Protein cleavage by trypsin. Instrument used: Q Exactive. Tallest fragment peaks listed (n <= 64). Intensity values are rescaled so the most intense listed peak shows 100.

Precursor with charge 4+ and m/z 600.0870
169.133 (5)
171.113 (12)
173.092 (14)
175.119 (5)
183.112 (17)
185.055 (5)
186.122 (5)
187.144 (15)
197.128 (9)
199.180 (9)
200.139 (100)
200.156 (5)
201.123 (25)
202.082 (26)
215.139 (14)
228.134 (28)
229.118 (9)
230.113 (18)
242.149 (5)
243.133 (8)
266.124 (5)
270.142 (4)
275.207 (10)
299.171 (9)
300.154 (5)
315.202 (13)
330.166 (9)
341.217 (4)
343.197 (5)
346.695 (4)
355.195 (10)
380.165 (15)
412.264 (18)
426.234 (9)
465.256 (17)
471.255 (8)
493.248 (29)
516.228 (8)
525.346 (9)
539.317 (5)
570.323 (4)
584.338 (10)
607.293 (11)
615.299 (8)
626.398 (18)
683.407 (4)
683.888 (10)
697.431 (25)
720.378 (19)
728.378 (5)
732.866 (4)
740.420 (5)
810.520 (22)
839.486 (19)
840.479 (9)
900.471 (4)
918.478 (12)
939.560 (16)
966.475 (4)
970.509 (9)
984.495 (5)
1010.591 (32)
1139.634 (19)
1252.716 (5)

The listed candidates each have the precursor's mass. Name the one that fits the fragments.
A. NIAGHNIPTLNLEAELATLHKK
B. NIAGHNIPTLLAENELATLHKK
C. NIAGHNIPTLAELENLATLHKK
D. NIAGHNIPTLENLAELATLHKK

NIAGHNIPTLNLEAELATLHKK, listed as A. In terms of matched b and y ions, the counts are 20 for A, 16 for B, 15 for C and 17 for D.

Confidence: very high, 99%
Assigned peaks:
- 173.092: AT internal
- 187.144: TL-CO internal
- 197.128: TL-H2O internal
- 200.139: a2
- 215.139: TL internal
- 228.134: b2
- 242.149: IAG internal
- 243.133: LE internal
- 266.124: AGH internal
- 275.207: y2
- 299.171: b3
- 341.217: LNL internal
- 380.165: AGHN internal
- 412.264: y3
- 426.234: NIPT internal
- 465.256: a5
- 493.248: b5
- 525.346: y4
- 539.317: PTLNL internal
- 570.323: y10++
- 607.293: b6
- 626.398: y5
- 683.888: y12++
- 697.431: y6
- 720.378: b7
- 740.420: y13++
- 810.520: y7
- 839.486: y15++
- 900.471: b9-H2O
- 918.478: b9
- 939.560: y8
- 1010.591: y9
- 1139.634: y10
- 1252.716: y11